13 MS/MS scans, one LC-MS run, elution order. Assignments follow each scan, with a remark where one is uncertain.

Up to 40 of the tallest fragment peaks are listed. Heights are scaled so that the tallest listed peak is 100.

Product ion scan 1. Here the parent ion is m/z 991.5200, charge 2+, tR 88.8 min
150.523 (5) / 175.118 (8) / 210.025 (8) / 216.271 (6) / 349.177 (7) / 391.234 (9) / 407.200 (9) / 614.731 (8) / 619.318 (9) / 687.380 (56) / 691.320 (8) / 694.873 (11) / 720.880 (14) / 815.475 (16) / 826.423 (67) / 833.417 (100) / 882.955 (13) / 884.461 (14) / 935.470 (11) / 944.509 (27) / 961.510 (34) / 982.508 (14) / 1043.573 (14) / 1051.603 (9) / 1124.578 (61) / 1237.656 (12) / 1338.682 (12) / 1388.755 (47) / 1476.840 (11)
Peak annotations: none made
Potential peptides: unassigned

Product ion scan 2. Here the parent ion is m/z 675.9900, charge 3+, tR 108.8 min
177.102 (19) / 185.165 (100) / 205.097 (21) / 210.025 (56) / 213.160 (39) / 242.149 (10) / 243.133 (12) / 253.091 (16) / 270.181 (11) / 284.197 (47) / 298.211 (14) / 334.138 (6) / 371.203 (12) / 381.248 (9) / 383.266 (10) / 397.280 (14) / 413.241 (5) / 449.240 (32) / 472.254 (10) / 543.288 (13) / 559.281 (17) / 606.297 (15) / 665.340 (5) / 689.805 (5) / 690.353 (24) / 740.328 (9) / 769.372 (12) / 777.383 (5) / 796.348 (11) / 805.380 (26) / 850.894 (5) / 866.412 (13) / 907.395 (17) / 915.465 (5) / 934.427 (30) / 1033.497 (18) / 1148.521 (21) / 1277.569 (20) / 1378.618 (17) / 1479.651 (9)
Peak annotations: none made
Potential peptides: unknown

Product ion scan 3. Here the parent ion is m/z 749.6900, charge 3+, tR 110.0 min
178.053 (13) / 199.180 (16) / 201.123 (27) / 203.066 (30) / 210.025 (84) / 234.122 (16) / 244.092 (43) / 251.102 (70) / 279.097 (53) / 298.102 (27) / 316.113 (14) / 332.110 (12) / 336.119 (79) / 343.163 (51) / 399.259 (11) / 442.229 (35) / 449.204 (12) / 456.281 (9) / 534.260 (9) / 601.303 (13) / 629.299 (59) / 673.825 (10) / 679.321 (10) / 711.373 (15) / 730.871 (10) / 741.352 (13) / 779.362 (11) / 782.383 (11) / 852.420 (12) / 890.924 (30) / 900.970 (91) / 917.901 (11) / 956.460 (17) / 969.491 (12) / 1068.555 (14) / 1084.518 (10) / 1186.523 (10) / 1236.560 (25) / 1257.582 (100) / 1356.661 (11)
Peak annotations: none made
Potential peptides: no reliable match

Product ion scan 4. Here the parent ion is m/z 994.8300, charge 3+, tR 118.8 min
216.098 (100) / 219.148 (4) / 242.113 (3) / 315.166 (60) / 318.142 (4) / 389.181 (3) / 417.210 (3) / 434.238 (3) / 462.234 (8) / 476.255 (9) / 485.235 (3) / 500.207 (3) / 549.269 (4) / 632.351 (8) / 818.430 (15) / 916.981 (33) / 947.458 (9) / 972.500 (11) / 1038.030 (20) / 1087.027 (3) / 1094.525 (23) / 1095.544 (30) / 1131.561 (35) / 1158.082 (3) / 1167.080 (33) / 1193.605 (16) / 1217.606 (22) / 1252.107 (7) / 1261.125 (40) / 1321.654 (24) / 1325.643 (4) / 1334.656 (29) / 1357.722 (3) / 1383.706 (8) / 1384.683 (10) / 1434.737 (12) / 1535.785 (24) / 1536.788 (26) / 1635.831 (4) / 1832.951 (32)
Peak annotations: none made
Potential peptides: not identified

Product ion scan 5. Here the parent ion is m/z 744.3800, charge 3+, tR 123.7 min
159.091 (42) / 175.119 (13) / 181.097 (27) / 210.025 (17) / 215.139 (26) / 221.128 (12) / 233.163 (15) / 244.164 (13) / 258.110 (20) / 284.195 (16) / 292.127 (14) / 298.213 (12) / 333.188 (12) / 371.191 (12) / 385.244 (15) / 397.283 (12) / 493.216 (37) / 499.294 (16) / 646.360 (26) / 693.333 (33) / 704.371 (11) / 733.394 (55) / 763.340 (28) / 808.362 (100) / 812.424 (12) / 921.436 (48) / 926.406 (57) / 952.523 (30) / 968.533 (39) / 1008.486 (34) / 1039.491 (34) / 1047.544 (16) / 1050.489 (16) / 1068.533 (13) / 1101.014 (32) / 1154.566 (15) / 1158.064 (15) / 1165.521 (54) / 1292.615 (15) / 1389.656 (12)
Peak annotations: none made
Potential peptides: not identified

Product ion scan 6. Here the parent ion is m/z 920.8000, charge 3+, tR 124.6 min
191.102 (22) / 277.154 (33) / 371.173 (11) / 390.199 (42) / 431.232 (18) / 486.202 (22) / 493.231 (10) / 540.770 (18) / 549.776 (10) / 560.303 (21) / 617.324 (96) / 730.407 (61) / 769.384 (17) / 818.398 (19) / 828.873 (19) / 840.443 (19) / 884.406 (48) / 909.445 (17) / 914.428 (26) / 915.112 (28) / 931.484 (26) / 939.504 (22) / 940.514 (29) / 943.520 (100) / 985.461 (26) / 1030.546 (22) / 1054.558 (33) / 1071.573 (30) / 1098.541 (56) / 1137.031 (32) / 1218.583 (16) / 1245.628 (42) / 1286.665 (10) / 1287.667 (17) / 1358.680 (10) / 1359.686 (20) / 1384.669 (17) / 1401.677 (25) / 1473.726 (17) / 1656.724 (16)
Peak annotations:
- 943.520: y10
- 617.324: y6
- 730.407: y7
- 1098.541: b10
- 884.406: b8
- 1245.628: b11
- 390.199: y3
- 1054.558: y11-NH3
- 1071.573: y11
- 985.461: b9
- 1401.677: y14
- 560.303: y5
- 1359.686: b12 13C
- 540.770: b10-H2O^2
- 1384.669: y14-NH3
- 1473.726: b13
- 769.384: b7
- 1287.667: y13 13C
- 1358.680: b12
- 549.776: b10^2
- 493.231: b9^2
- 1286.665: y13
Potential peptides: {"GREPETVDTLFLDNTQGGVIGGINEK picked at isotope +1": 0.90}
Order not fixed by the main ion series: G1-V7, N14-T15, G17-V19, G22-I23, N24-K26

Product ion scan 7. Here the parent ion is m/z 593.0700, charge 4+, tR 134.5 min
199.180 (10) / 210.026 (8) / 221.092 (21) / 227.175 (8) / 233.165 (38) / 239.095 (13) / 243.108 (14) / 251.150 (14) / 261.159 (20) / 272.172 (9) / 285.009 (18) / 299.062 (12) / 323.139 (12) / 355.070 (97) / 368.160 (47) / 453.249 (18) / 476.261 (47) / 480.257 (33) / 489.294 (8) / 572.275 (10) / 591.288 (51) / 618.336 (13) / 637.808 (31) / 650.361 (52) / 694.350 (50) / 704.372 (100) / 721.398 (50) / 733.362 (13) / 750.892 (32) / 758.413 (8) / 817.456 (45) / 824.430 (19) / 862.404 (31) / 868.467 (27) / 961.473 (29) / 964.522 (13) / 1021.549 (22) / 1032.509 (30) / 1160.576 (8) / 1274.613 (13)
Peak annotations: none made
Potential peptides: no confident match

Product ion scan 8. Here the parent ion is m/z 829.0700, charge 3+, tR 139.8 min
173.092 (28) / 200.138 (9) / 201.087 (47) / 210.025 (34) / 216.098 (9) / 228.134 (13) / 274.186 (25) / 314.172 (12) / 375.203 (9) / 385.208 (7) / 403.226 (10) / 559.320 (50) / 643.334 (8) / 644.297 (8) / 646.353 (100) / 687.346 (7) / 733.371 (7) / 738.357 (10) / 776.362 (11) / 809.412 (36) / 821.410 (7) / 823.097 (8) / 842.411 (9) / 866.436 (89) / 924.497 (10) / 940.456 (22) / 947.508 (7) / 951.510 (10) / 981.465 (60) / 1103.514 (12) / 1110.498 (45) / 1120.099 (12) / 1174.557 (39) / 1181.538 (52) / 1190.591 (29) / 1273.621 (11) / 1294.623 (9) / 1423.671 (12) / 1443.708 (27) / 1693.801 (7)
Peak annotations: none made
Potential peptides: not identified

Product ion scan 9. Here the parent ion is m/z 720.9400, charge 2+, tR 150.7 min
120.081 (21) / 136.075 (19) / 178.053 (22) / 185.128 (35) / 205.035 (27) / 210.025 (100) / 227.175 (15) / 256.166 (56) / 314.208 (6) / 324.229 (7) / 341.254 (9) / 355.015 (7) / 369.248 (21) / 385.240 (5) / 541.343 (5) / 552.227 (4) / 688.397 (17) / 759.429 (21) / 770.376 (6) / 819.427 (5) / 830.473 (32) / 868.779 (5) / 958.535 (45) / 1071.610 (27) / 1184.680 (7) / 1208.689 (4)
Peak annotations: none made
Potential peptides: unidentified
Some peaks fit a peptide that may have been co-isolated: LAALLQAAALELSR (2+), giving b2 185.128, b3 256.166, b4 369.248, y6 688.397, y8 830.473, y9 958.535, y10 1071.610

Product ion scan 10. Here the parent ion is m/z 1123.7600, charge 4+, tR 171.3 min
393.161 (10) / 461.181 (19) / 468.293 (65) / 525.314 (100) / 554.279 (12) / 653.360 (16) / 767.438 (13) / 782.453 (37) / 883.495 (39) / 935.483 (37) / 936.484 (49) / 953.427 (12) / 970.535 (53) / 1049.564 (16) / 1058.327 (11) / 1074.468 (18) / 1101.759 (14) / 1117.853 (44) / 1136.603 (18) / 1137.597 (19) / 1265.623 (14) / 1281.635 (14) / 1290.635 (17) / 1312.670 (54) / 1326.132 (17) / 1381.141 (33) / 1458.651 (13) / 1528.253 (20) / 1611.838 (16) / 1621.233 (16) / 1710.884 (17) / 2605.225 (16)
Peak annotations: none made
Potential peptides: unidentified

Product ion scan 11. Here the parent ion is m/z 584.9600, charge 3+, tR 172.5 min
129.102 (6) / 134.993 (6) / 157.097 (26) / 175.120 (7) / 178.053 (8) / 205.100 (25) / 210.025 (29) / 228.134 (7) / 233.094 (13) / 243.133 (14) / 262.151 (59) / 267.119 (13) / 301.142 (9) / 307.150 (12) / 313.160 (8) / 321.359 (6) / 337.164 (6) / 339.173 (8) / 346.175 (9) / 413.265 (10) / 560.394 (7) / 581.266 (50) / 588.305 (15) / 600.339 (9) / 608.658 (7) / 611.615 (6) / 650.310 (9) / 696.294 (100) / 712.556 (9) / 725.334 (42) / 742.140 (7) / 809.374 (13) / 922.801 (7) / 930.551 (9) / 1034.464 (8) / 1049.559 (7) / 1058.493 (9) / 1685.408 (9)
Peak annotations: none made
Potential peptides: unknown

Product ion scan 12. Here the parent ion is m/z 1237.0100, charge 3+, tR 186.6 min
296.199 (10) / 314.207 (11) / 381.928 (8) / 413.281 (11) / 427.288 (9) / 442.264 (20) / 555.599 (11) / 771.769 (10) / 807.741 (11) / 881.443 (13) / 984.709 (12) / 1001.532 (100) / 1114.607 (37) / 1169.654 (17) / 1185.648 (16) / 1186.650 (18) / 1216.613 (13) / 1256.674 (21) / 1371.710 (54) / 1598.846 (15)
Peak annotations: none made
Potential peptides: no confident match
Some peaks fit a peptide that may have been co-isolated: ISLLVGDVTIKNPINWQFANIDAALPVAYEPTPK (3+), giving b3 314.207, y4 442.264, y9 1001.532, y10 1114.607, y11 1185.648, y13 1371.710, y15 1598.846

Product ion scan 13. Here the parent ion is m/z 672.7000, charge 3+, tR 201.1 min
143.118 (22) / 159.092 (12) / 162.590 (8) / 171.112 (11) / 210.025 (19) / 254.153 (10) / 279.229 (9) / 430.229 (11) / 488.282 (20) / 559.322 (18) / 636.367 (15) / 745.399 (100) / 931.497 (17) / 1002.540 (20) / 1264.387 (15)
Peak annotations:
- 745.399: y6
- 143.118: a2
- 1002.540: y9
- 488.282: y4
- 559.322: y5
- 931.497: y8
- 159.092: imm W
- 171.112: b2
Potential peptides: {"AVASNVSSALIASVWAALER picked at isotope +1": 0.90}
Order not fixed by the main ion series: A1-V2, A3-I11, S13-V14, A17-R20

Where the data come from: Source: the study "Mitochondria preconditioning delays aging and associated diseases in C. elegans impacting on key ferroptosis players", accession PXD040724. Biological source: Caenorhabditis elegans. About 4000 worms per sample lysed with a TissueLyser II, in-solution tryptic digestion, micro-SPE clean-up, LC-MS/MS on a Q Exactive. The digest was prepared with trypsin. Measured on Q Exactive.